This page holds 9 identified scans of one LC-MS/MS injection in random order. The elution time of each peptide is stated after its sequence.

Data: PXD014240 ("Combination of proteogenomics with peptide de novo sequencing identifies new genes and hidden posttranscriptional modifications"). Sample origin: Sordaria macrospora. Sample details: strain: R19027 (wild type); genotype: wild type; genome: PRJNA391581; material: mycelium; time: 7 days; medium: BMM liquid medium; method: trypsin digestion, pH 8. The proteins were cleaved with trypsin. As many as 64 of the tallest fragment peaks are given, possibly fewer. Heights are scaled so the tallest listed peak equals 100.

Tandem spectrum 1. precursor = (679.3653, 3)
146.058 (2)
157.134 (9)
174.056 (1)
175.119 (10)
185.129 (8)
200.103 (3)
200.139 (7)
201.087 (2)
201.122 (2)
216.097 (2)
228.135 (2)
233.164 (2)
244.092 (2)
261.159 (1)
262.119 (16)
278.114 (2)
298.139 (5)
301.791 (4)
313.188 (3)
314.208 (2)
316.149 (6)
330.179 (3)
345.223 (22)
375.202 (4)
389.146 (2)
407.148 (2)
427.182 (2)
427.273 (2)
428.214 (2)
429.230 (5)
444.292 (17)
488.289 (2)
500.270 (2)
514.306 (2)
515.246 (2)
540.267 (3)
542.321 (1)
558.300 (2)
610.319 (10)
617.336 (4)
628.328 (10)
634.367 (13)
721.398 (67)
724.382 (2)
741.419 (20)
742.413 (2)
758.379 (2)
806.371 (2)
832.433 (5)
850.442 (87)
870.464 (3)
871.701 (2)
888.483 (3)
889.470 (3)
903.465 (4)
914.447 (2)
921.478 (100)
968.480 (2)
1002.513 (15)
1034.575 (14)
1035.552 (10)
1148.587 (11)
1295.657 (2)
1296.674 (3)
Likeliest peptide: LAQDSLLFNLAESW[Trp->Kynurenin]VGLR, 0.90
Interpreted peaks:
146.058 (2) = ?
157.134 (9) = a2
174.056 (1) = ?
175.119 (10) = y1
185.129 (8) = b2
200.103 (3) = internal-AQ
200.139 (7) = internal-NL-CO
201.087 (2) = internal-AE
201.122 (2) = internal-SL
216.097 (2) = internal-QD-CO
228.135 (2) = internal-NL
233.164 (2) = internal-LF-CO
244.092 (2) = internal-QD
261.159 (1) = internal-LF
262.119 (16) = internal-FN
278.114 (2) = internal-SW[Trp->Kynurenin]
298.139 (5) = internal-DSL-H2O
301.791 (4) = ?
313.188 (3) = b3
314.208 (2) = internal-SLL
316.149 (6) = internal-DSL
330.179 (3) = ?
345.223 (22) = y3
375.202 (4) = internal-LFN
389.146 (2) = ?
407.148 (2) = ?
427.182 (2) = ?
427.273 (2) = ?
428.214 (2) = b4
429.230 (5) = ?
444.292 (17) = y4
488.289 (2) = internal-LLFN
500.270 (2) = ?
514.306 (2) = ?
515.246 (2) = b5
540.267 (3) = ?
542.321 (1) = ?
558.300 (2) = ?
610.319 (10) = b6-H2O
617.336 (4) = y5-NH3
628.328 (10) = b6
634.367 (13) = y5
721.398 (67) = y6
724.382 (2) = b7-NH3
741.419 (20) = b7
742.413 (2) = ?
758.379 (2) = ?
806.371 (2) = ?
832.433 (5) = y7-H2O
850.442 (87) = y7
870.464 (3) = b8-H2O
871.701 (2) = ?
888.483 (3) = b8
889.470 (3) = ?
903.465 (4) = y8-H2O
914.447 (2) = ?
921.478 (100) = y8
968.480 (2) = ?
1002.513 (15) = ?
1034.575 (14) = ?
1035.552 (10) = ?
1148.587 (11) = ?
1295.657 (2) = ?
1296.674 (3) = ?
RT (min): 111.7

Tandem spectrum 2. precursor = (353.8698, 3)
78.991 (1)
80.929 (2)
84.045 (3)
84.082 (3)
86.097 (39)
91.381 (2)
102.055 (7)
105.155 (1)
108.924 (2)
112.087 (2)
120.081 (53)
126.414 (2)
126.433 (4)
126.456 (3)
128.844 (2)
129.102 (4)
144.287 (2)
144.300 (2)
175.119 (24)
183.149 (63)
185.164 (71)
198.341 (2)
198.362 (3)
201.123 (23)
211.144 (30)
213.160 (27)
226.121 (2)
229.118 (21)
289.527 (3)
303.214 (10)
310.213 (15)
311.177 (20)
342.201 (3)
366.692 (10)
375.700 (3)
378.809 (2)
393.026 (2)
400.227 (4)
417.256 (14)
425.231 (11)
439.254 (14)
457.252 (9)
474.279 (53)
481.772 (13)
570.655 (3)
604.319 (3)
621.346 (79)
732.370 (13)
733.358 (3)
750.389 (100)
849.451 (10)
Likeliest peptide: PLVEFGNKR, 0.99
Interpreted peaks:
78.991 (1) = ?
80.929 (2) = ?
84.045 (3) = imm(E-H2O)
84.082 (3) = imm(K-NH3)
86.097 (39) = imm(L/I)
91.381 (2) = ?
102.055 (7) = imm(E)
105.155 (1) = ?
108.924 (2) = ?
112.087 (2) = imm(R-NH3)
120.081 (53) = imm(F)
126.414 (2) = ?
126.433 (4) = ?
126.456 (3) = ?
128.844 (2) = ?
129.102 (4) = ?
144.287 (2) = ?
144.300 (2) = ?
175.119 (24) = y1
183.149 (63) = a2
185.164 (71) = internal-LV-CO
198.341 (2) = ?
198.362 (3) = ?
201.123 (23) = internal-VE-CO
211.144 (30) = b2
213.160 (27) = internal-LV
226.121 (2) = ?
229.118 (21) = internal-VE
289.527 (3) = ?
303.214 (10) = y2
310.213 (15) = b3
311.177 (20) = y5++
342.201 (3) = internal-LVE
366.692 (10) = y6-H2O++
375.700 (3) = y6++
378.809 (2) = ?
393.026 (2) = ?
400.227 (4) = y3-NH3
417.256 (14) = y3
425.231 (11) = y7++
439.254 (14) = b4
457.252 (9) = y4-NH3
474.279 (53) = y4
481.772 (13) = y8++
570.655 (3) = ?
604.319 (3) = y5-NH3
621.346 (79) = y5
732.370 (13) = ?
733.358 (3) = y6-NH3
750.389 (100) = y6
849.451 (10) = y7
RT (min): 19.3

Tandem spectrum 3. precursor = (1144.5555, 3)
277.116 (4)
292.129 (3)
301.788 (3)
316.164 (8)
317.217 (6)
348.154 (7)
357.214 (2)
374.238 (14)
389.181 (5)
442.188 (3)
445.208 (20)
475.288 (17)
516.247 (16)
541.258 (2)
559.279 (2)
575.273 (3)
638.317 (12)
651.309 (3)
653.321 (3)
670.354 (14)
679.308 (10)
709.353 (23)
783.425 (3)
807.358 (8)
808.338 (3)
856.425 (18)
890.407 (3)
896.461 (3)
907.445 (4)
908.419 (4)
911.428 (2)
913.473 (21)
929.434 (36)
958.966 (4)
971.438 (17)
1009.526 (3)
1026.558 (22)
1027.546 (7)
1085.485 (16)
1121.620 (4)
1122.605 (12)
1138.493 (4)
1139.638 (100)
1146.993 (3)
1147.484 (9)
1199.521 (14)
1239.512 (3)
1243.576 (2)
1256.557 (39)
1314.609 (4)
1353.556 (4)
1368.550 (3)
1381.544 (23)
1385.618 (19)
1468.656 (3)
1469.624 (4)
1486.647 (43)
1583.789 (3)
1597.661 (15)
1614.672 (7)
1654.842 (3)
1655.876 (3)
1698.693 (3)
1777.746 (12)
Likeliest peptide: AKQENVSGVLLPAFEAYQTEGNNDFAM[Dioxidation]TGLGK, 0.90
Interpreted peaks:
277.116 (4) = internal-FE
292.129 (3) = internal-YQ
301.788 (3) = ?
316.164 (8) = internal-PAF
317.217 (6) = y3
348.154 (7) = internal-AFE
357.214 (2) = y4-NH3
374.238 (14) = y4
389.181 (5) = ?
442.188 (3) = ?
445.208 (20) = internal-PAFE
475.288 (17) = y5
516.247 (16) = internal-PAFEA
541.258 (2) = ?
559.279 (2) = ?
575.273 (3) = ?
638.317 (12) = y6
651.309 (3) = ?
653.321 (3) = b6-NH3
670.354 (14) = b6
679.308 (10) = internal-PAFEAY
709.353 (23) = y7
783.425 (3) = b15-H2O++
807.358 (8) = ?
808.338 (3) = ?
856.425 (18) = y8
890.407 (3) = ?
896.461 (3) = ?
907.445 (4) = ?
908.419 (4) = ?
911.428 (2) = ?
913.473 (21) = b9
929.434 (36) = ?
958.966 (4) = ?
971.438 (17) = y9
1009.526 (3) = b10-NH3
1026.558 (22) = b10
1027.546 (7) = ?
1085.485 (16) = y10
1121.620 (4) = b11-H2O
1122.605 (12) = b11-NH3
1138.493 (4) = y21-NH3++
1139.638 (100) = b11
1146.993 (3) = y21++
1147.484 (9) = ?
1199.521 (14) = y11
1239.512 (3) = y12-NH3
1243.576 (2) = ?
1256.557 (39) = y12
1314.609 (4) = ?
1353.556 (4) = ?
1368.550 (3) = y13-NH3
1381.544 (23) = ?
1385.618 (19) = y13
1468.656 (3) = y14-H2O
1469.624 (4) = y14-NH3
1486.647 (43) = y14
1583.789 (3) = ?
1597.661 (15) = y15-NH3
1614.672 (7) = ?
1654.842 (3) = ?
1655.876 (3) = ?
1698.693 (3) = ?
1777.746 (12) = y16
RT (min): 77.5

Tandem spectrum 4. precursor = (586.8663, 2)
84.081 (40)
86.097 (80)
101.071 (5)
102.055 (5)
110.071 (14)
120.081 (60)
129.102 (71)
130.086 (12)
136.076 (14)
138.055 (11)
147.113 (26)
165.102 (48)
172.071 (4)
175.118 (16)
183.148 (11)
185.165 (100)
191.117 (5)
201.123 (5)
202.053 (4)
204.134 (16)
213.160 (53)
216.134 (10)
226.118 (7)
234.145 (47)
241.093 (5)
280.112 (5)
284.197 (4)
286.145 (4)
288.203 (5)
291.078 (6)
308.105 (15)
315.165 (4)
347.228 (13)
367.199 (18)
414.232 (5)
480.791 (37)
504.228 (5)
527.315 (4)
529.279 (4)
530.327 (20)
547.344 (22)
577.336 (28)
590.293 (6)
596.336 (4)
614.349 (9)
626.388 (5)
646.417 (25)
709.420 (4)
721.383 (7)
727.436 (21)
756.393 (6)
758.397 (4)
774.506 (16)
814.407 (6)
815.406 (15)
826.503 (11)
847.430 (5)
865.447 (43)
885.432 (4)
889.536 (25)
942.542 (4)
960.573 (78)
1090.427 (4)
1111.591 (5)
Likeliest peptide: LVADKVTVISK, 0.99
Interpreted peaks:
84.081 (40) = imm(K-NH3)
86.097 (80) = imm(L/I)
101.071 (5) = ?
102.055 (5) = ?
110.071 (14) = ?
120.081 (60) = ?
129.102 (71) = y1-H2O
130.086 (12) = y1-NH3
136.076 (14) = ?
138.055 (11) = ?
147.113 (26) = y1
165.102 (48) = ?
172.071 (4) = ?
175.118 (16) = ?
183.148 (11) = ?
185.165 (100) = a2
191.117 (5) = ?
201.123 (5) = internal-VT
202.053 (4) = ?
204.134 (16) = ?
213.160 (53) = b2
216.134 (10) = y2-H2O
226.118 (7) = ?
234.145 (47) = y2
241.093 (5) = ?
280.112 (5) = ?
284.197 (4) = b3
286.145 (4) = ?
288.203 (5) = ?
291.078 (6) = ?
308.105 (15) = ?
315.165 (4) = internal-ADK
347.228 (13) = y3
367.199 (18) = ?
414.232 (5) = internal-VADK
480.791 (37) = y9++
504.228 (5) = ?
527.315 (4) = b5
529.279 (4) = ?
530.327 (20) = y10++
547.344 (22) = y5
577.336 (28) = ?
590.293 (6) = ?
596.336 (4) = ?
614.349 (9) = ?
626.388 (5) = b6
646.417 (25) = y6
709.420 (4) = b7-H2O
721.383 (7) = ?
727.436 (21) = b7
756.393 (6) = ?
758.397 (4) = ?
774.506 (16) = y7
814.407 (6) = ?
815.406 (15) = ?
826.503 (11) = b8
847.430 (5) = ?
865.447 (43) = ?
885.432 (4) = ?
889.536 (25) = y8
942.542 (4) = ?
960.573 (78) = y9
1090.427 (4) = ?
1111.591 (5) = ?
RT (min): 25.7

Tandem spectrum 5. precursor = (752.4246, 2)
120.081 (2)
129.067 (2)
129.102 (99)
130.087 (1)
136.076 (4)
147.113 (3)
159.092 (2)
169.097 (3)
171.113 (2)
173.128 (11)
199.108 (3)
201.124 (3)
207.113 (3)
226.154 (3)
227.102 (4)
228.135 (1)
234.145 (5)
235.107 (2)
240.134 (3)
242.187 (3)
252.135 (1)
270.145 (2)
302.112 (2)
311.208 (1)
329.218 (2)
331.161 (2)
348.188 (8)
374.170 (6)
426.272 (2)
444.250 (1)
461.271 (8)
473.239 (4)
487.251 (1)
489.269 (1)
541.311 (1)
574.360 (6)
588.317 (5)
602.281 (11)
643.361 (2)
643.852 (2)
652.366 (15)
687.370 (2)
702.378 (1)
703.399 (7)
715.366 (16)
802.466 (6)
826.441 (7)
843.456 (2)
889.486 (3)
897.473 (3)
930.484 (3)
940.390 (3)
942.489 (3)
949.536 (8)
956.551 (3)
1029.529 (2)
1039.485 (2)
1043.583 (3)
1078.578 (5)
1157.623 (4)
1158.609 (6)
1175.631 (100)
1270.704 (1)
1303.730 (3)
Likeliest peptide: SLKPEFVEIINSK, 0.99
Interpreted peaks:
120.081 (2) = imm(F)
129.067 (2) = ?
129.102 (99) = y1-H2O
130.087 (1) = y1-NH3
136.076 (4) = ?
147.113 (3) = y1
159.092 (2) = ?
169.097 (3) = ?
171.113 (2) = ?
173.128 (11) = a2
199.108 (3) = internal-PE-CO
201.124 (3) = b2
207.113 (3) = ?
226.154 (3) = internal-KP
227.102 (4) = internal-PE
228.135 (1) = internal-IN
234.145 (5) = y2
235.107 (2) = ?
240.134 (3) = ?
242.187 (3) = internal-LK
252.135 (1) = ?
270.145 (2) = ?
302.112 (2) = ?
311.208 (1) = b3-H2O
329.218 (2) = b3
331.161 (2) = y3-NH3
348.188 (8) = y3
374.170 (6) = internal-PEF
426.272 (2) = b4
444.250 (1) = y4-NH3
461.271 (8) = y4
473.239 (4) = internal-PEFV
487.251 (1) = ?
489.269 (1) = internal-FVEI
541.311 (1) = ?
574.360 (6) = y5
588.317 (5) = y10++
602.281 (11) = internal-PEFVE
643.361 (2) = y11-H2O++
643.852 (2) = y11-NH3++
652.366 (15) = y11++
687.370 (2) = ?
702.378 (1) = b6
703.399 (7) = y6
715.366 (16) = internal-PEFVEI
802.466 (6) = y7
826.441 (7) = ?
843.456 (2) = ?
889.486 (3) = ?
897.473 (3) = ?
930.484 (3) = b8
940.390 (3) = ?
942.489 (3) = ?
949.536 (8) = y8
956.551 (3) = ?
1029.529 (2) = ?
1039.485 (2) = ?
1043.583 (3) = b9
1078.578 (5) = y9
1157.623 (4) = y10-H2O
1158.609 (6) = y10-NH3
1175.631 (100) = y10
1270.704 (1) = b11
1303.730 (3) = y11
RT (min): 50.8

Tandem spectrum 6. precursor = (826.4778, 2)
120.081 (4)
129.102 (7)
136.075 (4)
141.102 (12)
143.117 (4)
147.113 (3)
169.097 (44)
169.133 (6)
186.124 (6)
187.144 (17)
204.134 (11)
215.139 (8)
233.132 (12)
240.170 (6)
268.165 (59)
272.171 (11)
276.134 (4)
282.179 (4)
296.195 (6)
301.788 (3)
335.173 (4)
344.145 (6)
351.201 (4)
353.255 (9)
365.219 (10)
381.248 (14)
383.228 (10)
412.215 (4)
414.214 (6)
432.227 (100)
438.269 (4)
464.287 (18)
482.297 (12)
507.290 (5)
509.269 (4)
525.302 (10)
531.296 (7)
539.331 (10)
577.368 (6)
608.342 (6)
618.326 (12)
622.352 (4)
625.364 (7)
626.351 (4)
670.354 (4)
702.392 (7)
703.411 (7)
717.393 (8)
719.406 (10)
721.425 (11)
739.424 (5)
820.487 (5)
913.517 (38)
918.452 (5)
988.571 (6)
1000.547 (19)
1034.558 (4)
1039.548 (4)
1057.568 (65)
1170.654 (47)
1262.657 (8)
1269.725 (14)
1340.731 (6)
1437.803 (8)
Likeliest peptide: TLPAVLGSPVVSVPMGK, 0.99
Interpreted peaks:
120.081 (4) = ?
129.102 (7) = y1-H2O
136.075 (4) = ?
141.102 (12) = internal-PA-CO
143.117 (4) = ?
147.113 (3) = y1
169.097 (44) = internal-PA
169.133 (6) = ?
186.124 (6) = y2-H2O
187.144 (17) = a2
204.134 (11) = y2
215.139 (8) = b2
233.132 (12) = ?
240.170 (6) = ?
268.165 (59) = internal-PAV
272.171 (11) = ?
276.134 (4) = ?
282.179 (4) = internal-LPA
296.195 (6) = internal-PVV
301.788 (3) = ?
335.173 (4) = y3
344.145 (6) = ?
351.201 (4) = ?
353.255 (9) = ?
365.219 (10) = b4-H2O
381.248 (14) = internal-LPAV
383.228 (10) = b4
412.215 (4) = ?
414.214 (6) = y4-H2O
432.227 (100) = y4
438.269 (4) = internal-PAVLG
464.287 (18) = b5-H2O
482.297 (12) = b5
507.290 (5) = ?
509.269 (4) = ?
525.302 (10) = internal-PAVLGS
531.296 (7) = y5
539.331 (10) = ?
577.368 (6) = b6-H2O
608.342 (6) = ?
618.326 (12) = y6
622.352 (4) = ?
625.364 (7) = ?
626.351 (4) = ?
670.354 (4) = ?
702.392 (7) = ?
703.411 (7) = ?
717.393 (8) = y7
719.406 (10) = y15++
721.425 (11) = b8-H2O
739.424 (5) = ?
820.487 (5) = ?
913.517 (38) = y9
918.452 (5) = ?
988.571 (6) = ?
1000.547 (19) = y10
1034.558 (4) = ?
1039.548 (4) = ?
1057.568 (65) = y11
1170.654 (47) = y12
1262.657 (8) = ?
1269.725 (14) = y13
1340.731 (6) = ?
1437.803 (8) = y15
RT (min): 75.0

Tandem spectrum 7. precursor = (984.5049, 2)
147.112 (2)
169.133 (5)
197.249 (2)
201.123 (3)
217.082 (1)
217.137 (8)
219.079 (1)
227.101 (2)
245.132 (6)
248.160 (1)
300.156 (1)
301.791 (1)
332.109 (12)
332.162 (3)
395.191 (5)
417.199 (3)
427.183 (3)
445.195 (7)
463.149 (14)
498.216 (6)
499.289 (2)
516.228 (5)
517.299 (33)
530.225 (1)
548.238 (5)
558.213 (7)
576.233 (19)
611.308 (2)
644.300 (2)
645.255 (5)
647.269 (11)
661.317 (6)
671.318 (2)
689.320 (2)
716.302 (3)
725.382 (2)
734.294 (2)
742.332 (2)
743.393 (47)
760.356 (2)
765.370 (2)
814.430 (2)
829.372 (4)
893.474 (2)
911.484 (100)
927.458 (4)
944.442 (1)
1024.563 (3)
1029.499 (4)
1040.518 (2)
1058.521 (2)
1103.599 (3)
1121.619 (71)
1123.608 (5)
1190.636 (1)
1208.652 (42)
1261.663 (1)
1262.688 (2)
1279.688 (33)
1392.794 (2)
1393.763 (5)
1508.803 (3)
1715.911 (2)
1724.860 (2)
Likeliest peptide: IMSEDIASPIPAPEPTATK, 0.99
Interpreted peaks:
147.112 (2) = y1
169.133 (5) = ?
197.249 (2) = ?
201.123 (3) = ?
217.082 (1) = internal-SE
217.137 (8) = a2
219.079 (1) = internal-MS
227.101 (2) = internal-PE
245.132 (6) = b2
248.160 (1) = y2
300.156 (1) = internal-DIA
301.791 (1) = ?
332.109 (12) = internal-SED
332.162 (3) = b3
395.191 (5) = internal-PAPE
417.199 (3) = ?
427.183 (3) = ?
445.195 (7) = internal-SEDI
463.149 (14) = internal-MSED
498.216 (6) = ?
499.289 (2) = y5-H2O
516.228 (5) = ?
517.299 (33) = y5
530.225 (1) = ?
548.238 (5) = a5
558.213 (7) = ?
576.233 (19) = b5
611.308 (2) = ?
644.300 (2) = ?
645.255 (5) = ?
647.269 (11) = ?
661.317 (6) = ?
671.318 (2) = ?
689.320 (2) = b6
716.302 (3) = ?
725.382 (2) = y7-H2O
734.294 (2) = ?
742.332 (2) = ?
743.393 (47) = y7
760.356 (2) = b7
765.370 (2) = ?
814.430 (2) = y8
829.372 (4) = b8-H2O
893.474 (2) = y9-H2O
911.484 (100) = y9
927.458 (4) = ?
944.442 (1) = b9
1024.563 (3) = y10
1029.499 (4) = ?
1040.518 (2) = ?
1058.521 (2) = ?
1103.599 (3) = y11-H2O
1121.619 (71) = y11
1123.608 (5) = ?
1190.636 (1) = y12-H2O
1208.652 (42) = y12
1261.663 (1) = ?
1262.688 (2) = ?
1279.688 (33) = y13
1392.794 (2) = ?
1393.763 (5) = ?
1508.803 (3) = ?
1715.911 (2) = ?
1724.860 (2) = ?
RT (min): 59.0

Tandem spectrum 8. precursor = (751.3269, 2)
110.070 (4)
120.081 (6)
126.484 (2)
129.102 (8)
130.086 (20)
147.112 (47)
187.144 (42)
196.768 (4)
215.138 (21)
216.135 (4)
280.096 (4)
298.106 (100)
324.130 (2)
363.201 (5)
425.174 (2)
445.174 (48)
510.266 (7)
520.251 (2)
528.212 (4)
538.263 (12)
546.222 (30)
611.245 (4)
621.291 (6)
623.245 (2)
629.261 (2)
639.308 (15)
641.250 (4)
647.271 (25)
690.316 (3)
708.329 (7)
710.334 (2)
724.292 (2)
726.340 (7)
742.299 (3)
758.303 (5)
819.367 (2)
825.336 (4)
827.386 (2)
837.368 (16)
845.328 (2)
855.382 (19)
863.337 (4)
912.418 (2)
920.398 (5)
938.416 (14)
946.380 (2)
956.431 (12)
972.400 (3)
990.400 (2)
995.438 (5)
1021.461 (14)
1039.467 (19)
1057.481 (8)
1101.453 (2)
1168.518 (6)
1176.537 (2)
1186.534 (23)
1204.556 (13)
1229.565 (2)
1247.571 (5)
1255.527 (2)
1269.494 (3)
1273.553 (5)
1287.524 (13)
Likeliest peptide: TLADHTSETTFC[Trioxidation]K, 0.90
Interpreted peaks:
110.070 (4) = imm(H)
120.081 (6) = imm(F)
126.484 (2) = ?
129.102 (8) = y1-H2O
130.086 (20) = y1-NH3
147.112 (47) = y1
187.144 (42) = a2
196.768 (4) = ?
215.138 (21) = b2
216.135 (4) = ?
280.096 (4) = y2-H2O
298.106 (100) = y2
324.130 (2) = internal-ADH
363.201 (5) = ?
425.174 (2) = internal-ADHT
445.174 (48) = y3
510.266 (7) = a5
520.251 (2) = b5-H2O
528.212 (4) = y4-H2O
538.263 (12) = b5
546.222 (30) = y4
611.245 (4) = ?
621.291 (6) = ?
623.245 (2) = ?
629.261 (2) = y5-H2O
639.308 (15) = b6
641.250 (4) = ?
647.271 (25) = y5
690.316 (3) = ?
708.329 (7) = b7-H2O
710.334 (2) = ?
724.292 (2) = ?
726.340 (7) = b7
742.299 (3) = ?
758.303 (5) = y6-H2O
819.367 (2) = ?
825.336 (4) = ?
827.386 (2) = a8
837.368 (16) = b8-H2O
845.328 (2) = y7-H2O
855.382 (19) = b8
863.337 (4) = y7
912.418 (2) = ?
920.398 (5) = ?
938.416 (14) = b9-H2O
946.380 (2) = y8-H2O
956.431 (12) = b9
972.400 (3) = ?
990.400 (2) = ?
995.438 (5) = ?
1021.461 (14) = ?
1039.467 (19) = b10-H2O
1057.481 (8) = b10
1101.453 (2) = y9
1168.518 (6) = ?
1176.537 (2) = ?
1186.534 (23) = b11-H2O
1204.556 (13) = b11
1229.565 (2) = ?
1247.571 (5) = ?
1255.527 (2) = ?
1269.494 (3) = y11-H2O
1273.553 (5) = ?
1287.524 (13) = y11
RT (min): 21.3

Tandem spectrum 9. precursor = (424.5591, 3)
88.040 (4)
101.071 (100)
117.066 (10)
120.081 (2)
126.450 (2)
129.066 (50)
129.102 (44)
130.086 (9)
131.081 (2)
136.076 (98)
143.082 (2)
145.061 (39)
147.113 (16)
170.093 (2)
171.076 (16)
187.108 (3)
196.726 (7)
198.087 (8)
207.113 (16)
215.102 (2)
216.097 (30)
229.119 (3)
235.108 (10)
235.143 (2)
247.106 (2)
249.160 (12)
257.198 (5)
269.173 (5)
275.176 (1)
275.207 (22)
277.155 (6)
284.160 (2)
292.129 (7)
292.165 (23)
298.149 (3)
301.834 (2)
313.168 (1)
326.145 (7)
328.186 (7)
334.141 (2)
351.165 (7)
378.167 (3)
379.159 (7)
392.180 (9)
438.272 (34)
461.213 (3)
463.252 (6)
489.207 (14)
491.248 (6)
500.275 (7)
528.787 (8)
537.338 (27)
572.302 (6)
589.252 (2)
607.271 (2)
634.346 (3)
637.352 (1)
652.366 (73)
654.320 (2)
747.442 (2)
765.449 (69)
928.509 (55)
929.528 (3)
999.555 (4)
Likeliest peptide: GASGAYLDVYKK, 0.99
Interpreted peaks:
88.040 (4) = imm(D)
101.071 (100) = a2
117.066 (10) = internal-SG-CO
120.081 (2) = ?
126.450 (2) = ?
129.066 (50) = b2
129.102 (44) = y1-H2O
130.086 (9) = y1-NH3
131.081 (2) = ?
136.076 (98) = imm(Y)
143.082 (2) = ?
145.061 (39) = internal-SG
147.113 (16) = y1
170.093 (2) = ?
171.076 (16) = ?
187.108 (3) = internal-DV-CO
196.726 (7) = ?
198.087 (8) = b3-H2O
207.113 (16) = internal-AY-CO
215.102 (2) = internal-DV
216.097 (30) = b3
229.119 (3) = internal-LD
235.108 (10) = internal-AY
235.143 (2) = ?
247.106 (2) = ?
249.160 (12) = internal-YL-CO
257.198 (5) = y2-H2O
269.173 (5) = y4++
275.176 (1) = ?
275.207 (22) = y2
277.155 (6) = internal-YL
284.160 (2) = ?
292.129 (7) = internal-GAY
292.165 (23) = internal-YK
298.149 (3) = ?
301.834 (2) = ?
313.168 (1) = ?
326.145 (7) = b5-H2O
328.186 (7) = internal-LDV
334.141 (2) = ?
351.165 (7) = ?
378.167 (3) = internal-DVY
379.159 (7) = internal-SGAY
392.180 (9) = internal-YLD
438.272 (34) = y3
461.213 (3) = ?
463.252 (6) = ?
489.207 (14) = b6-H2O
491.248 (6) = internal-YLDV
500.275 (7) = y8++
528.787 (8) = y9++
537.338 (27) = y4
572.302 (6) = y10++
589.252 (2) = ?
607.271 (2) = ?
634.346 (3) = ?
637.352 (1) = ?
652.366 (73) = y5
654.320 (2) = ?
747.442 (2) = y6-H2O
765.449 (69) = y6
928.509 (55) = y7
929.528 (3) = ?
999.555 (4) = y8
RT (min): 23.4